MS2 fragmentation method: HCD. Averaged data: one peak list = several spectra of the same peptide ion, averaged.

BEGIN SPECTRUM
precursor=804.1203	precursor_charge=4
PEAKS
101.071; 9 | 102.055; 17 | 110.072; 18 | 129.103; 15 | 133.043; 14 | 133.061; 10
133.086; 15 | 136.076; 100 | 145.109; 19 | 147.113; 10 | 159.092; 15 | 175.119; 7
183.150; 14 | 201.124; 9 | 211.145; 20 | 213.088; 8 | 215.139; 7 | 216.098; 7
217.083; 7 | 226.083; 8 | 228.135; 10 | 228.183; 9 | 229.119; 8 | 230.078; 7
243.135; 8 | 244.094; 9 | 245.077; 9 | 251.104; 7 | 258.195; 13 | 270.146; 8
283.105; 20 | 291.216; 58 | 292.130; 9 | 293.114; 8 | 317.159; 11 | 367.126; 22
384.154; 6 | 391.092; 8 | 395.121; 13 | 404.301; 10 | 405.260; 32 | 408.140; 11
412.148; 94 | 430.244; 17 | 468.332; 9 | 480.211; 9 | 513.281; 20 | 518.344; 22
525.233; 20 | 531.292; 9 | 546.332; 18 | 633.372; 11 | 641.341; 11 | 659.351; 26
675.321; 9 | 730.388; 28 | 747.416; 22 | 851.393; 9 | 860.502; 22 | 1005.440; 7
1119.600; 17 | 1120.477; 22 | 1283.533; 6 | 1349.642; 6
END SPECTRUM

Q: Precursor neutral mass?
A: From (m/z − 1.00728) × 4 we get 3212.452 Da.

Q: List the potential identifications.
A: (+144.10)-GDLTQAC(+57.02)DDYYEDYQIC(+57.02)VLNDLNK(+144.10)
Estimated confidence: confident
Alternative assignments: none close

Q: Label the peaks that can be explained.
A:
101.071: imm(Q)
102.055: imm(E)
133.043: imm(C(cam))
136.076: imm(Y)
145.109: whole tag
201.124: internal DL-CO
215.139: internal LT
217.083: internal ED-CO
228.135: internal LN
229.119: internal DL
230.078: internal ND
245.077: internal ED
291.216: y1
292.130: internal YQ
293.114: internal YE
317.159: b2
391.092: internal C(+57.02)DD
405.260: y2
408.140: internal YED
430.244: b3
513.281: b4-H2O
518.344: y3
531.292: b4
633.372: y4
641.341: b5-H2O
659.351: b5
730.388: b6
747.416: y5
860.502: y6
1005.440: b8
1119.600: y8
1120.477: b9
1283.533: b10

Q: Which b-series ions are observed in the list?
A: b2, b3, b4, b5, b6, b8, b9 and b10.